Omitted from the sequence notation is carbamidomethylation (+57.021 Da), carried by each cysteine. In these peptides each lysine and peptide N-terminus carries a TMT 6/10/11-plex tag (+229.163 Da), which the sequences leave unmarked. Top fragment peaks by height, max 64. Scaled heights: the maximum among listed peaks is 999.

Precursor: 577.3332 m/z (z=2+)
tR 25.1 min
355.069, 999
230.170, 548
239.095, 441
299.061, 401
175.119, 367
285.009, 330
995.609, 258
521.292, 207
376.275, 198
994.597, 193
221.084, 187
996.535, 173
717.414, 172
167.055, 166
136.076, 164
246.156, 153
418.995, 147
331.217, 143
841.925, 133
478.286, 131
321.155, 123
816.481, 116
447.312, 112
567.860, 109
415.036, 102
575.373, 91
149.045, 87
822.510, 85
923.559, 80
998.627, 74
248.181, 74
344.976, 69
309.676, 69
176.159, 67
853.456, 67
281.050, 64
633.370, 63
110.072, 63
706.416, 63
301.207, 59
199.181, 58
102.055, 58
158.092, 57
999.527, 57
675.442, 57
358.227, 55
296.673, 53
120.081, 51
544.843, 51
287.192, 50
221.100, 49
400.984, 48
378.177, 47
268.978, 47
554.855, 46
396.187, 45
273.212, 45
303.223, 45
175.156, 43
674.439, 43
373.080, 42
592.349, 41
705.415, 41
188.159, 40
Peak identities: y1 = 175.119, y5 = 633.370, y7 = 853.456, b1 = 301.207, b2 = 358.227, b3 = 521.292, b5 = 717.414, b6 = 816.481, y1-NH3 = 158.092, y2-NH3 = 321.155, a1 = 273.212, Y immonium = 136.076, cleaved tag = 230.170
Proposed sequence: AGYPVVYR
Reliability: confident, 99%
Chemical formula: C52[13C]4H85N12[15N]O13
Share of listed intensity explained: 25%
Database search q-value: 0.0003
Protein match: Tripartite tricarboxylate transporter substrate binding protein (DQK91_02585, A0A6P1ZQS4)
Location: 284-291
Species: Oceanidesulfovibrio marinus

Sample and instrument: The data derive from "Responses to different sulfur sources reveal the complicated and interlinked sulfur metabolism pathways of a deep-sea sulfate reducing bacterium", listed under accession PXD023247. The sample comes from Oceanidesulfovibrio marinus. Proteins were subjected to digestion with trypsin. MS instrument: Q Exactive Plus | fragmentation: HCD.